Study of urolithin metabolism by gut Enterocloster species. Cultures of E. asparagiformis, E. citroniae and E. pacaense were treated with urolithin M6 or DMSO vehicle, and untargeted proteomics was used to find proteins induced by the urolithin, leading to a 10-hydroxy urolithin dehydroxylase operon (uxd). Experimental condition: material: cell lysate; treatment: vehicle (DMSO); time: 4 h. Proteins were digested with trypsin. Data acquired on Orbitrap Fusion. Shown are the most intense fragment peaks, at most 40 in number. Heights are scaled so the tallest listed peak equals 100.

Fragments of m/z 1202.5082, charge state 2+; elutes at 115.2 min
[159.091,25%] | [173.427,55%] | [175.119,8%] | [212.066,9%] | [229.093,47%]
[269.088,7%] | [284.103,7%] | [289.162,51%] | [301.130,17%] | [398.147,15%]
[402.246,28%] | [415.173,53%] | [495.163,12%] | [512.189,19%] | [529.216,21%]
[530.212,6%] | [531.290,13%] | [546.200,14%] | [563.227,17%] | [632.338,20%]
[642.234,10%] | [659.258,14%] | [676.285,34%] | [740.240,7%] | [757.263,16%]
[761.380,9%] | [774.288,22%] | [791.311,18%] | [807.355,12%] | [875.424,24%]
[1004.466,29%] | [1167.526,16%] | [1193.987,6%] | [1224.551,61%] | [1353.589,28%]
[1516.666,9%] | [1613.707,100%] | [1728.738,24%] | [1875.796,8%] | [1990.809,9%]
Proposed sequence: NNWNFDPYEGYENETEIGGR
Est. probability: 0.99
Mods: none; Calculated monoisotopic mass: 2403.0040 Da; Mass error: -0.9 ppm; Matched intensity: 84%
Explained peaks: 159.091 = W immonium; 175.119 = y1; 212.066 = b2-NH3; 229.093 = b2; 289.162 = y3; 301.130 = internal NW; 398.147 = b3-NH3; 402.246 = y4; 415.173 = b3; 512.189 = b4-NH3; 529.216 = b4; 531.290 = y5; 563.227 = internal WNFD; 632.338 = y6; 659.258 = b5-NH3; 676.285 = b5; 761.380 = y7; 774.288 = b6-NH3; 791.311 = b6; 807.355 = y14^2; 875.424 = y8; 1004.466 = y9; 1167.526 = y10; 1193.987 = precursor-NH3^2; 1224.551 = y11; 1353.589 = y12; 1516.666 = y13; 1613.707 = y14; 1728.738 = y15; 1875.796 = y16